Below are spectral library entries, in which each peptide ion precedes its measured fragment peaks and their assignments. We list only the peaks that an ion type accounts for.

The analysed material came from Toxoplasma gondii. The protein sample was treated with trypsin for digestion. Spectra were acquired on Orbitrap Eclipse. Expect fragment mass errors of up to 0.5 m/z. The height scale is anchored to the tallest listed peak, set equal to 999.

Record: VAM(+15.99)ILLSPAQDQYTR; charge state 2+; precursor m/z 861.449
175.2 [86] = y1
318.2 [441] = b3
403.3 [116] = a4
431.3 [272] = b4
432.2 [74] = b4 M+1
516.4 [132] = a5
544.4 [272] = b5
545.3 [96] = b5 M+1
567.3 [195] = y4
568.4 [97] = y4 M+1
657.5 [104] = b6
682.5 [63] = y5
810.7 [66] = y6
852.8 [337] = precursor-H2O++
881.6 [56] = y7
978.6 [847] = y8
979.6 [531] = y8 M+1
1065.7 [999] = y9
1066.6 [580] = y9 M+1
1178.7 [743] = y10
1179.7 [469] = y10 M+1
1291.8 [289] = y11
1404.9 [126] = y12
1405.9 [104] = y12 M+1
Certainty: 99%

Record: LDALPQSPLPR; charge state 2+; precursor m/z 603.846
175.2 [380] = y1
201.1 [217] = a2
229.1 [346] = b2
272.3 [120] = y2
300.2 [394] = b3
397.9 [355] = y7++
413.2 [181] = b4
482.2 [219] = y4
569.4 [163] = y5
595.0 [986] = precursor-H2O++
708.4 [250] = b7-NH3
725.4 [127] = b7
794.5 [999] = y7
795.6 [330] = y7 M+1
Certainty: 99%

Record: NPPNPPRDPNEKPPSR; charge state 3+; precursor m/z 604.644
175.1 [210] = y1
184.1 [280] = a2
245.1 [169] = y2-NH3
456.3 [333] = y4
463.1 [369] = y8++
550.6 [196] = b10++
566.9 [999] = y15+++
584.4 [495] = y5
713.5 [214] = y6
752.7 [435] = y13++
888.5 [232] = b8
Certainty: 99%

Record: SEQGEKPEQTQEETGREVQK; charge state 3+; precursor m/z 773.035
129.1 [343] = y1-H2O
147.2 [257] = y1
189.1 [405] = a2
217.1 [317] = b2
275.3 [120] = y2
345.2 [199] = b3
473.9 [116] = y8++
531.2 [168] = b5
701.4 [510] = y18+++
716.6 [227] = y6
800.5 [233] = y7-NH3
817.6 [196] = y7
818.5 [114] = y7 M+1
830.2 [999] = y14++ or b15++
894.2 [443] = y15++
946.6 [262] = y8
947.7 [154] = y8 M+1
958.8 [258] = y16++
972.7 [226] = b17++
987.3 [911] = y17++
1013.5 [169] = b9
1022.4 [303] = b18++
1051.4 [280] = y18++
1058.6 [117] = y9-NH3
1075.6 [305] = y9
1076.7 [183] = y9 M+1
1086.3 [381] = b19++
Certainty: 99%